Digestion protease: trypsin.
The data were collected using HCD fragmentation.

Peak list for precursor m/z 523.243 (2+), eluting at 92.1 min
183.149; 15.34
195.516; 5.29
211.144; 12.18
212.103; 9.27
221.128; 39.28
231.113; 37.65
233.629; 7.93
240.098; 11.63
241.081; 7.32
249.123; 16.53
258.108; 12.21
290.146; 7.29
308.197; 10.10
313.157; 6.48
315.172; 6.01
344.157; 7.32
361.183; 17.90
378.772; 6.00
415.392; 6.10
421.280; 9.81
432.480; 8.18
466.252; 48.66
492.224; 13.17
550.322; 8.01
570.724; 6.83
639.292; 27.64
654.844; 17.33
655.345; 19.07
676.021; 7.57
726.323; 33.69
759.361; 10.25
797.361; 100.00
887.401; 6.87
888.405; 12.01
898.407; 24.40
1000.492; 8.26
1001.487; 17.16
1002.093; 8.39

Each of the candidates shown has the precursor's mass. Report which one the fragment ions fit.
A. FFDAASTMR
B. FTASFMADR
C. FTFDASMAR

Option B.

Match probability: 99%
Labelled peaks: 221.128 -> a2; 231.113 -> b2-H2O; 249.123 -> b2; 290.146 -> y2; 344.157 -> y3-NH3; 361.183 -> y3; 492.224 -> y4; 639.292 -> y5; 726.323 -> y6; 797.361 -> y7; 898.407 -> y8